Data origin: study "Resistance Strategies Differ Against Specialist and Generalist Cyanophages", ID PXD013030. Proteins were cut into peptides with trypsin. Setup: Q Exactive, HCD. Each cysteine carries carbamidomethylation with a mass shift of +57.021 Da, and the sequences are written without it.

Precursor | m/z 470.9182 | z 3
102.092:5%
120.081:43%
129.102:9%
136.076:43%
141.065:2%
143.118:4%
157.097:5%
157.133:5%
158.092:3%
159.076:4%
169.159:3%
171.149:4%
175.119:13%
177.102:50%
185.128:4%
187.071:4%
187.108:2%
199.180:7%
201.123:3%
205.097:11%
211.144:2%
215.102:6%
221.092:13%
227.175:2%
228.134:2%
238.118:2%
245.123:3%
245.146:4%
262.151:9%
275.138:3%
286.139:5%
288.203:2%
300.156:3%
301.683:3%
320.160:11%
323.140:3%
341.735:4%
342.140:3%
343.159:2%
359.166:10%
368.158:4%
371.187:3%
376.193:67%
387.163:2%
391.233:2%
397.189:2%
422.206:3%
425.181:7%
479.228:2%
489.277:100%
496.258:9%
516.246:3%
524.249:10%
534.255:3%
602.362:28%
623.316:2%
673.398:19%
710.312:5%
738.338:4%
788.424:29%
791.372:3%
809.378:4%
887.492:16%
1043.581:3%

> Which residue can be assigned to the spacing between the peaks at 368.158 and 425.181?
For a gap of 57.023, the match is glycine (G), with residue mass 57.021.

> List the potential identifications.
GFYGVVDALINSR
Estimated probability: 0.99
Alternatives: n/a

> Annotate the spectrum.
Imm-F at 120.081, int. GV-28 at 129.102, Imm-Y at 136.076, int. GV at 157.097, int. AL-28 at 157.133, y1-17 at 158.092, int. DA-28 at 159.076, y1 at 175.119, a2 at 177.102, int. AL at 185.128, int. DA at 187.071, int. VD-28 at 187.108, int. LI-28 at 199.180, b2 at 205.097, int. VD at 215.102, int. YG at 221.092, int. LI at 227.175, int. IN at 228.134, y2-17 at 245.123, y2 at 262.151, int. VDA at 286.139, int. DAL at 300.156, y5(2+) at 301.683, int. YGV at 320.160, y3-17 at 359.166, b3 at 368.158, y3 at 376.193, a4 at 397.189, b4 at 425.181, y4 at 489.277, a5 at 496.258, b5 at 524.249, y5 at 602.362, b6 at 623.316, y6 at 673.398, b7 at 738.338, y7 at 788.424, b8-18 at 791.372, b8 at 809.378, y8 at 887.492, y10 at 1043.581

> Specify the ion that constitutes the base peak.
What appears at m/z 489.277 is y4, namely the last 4 residues (INSR), charge 1+.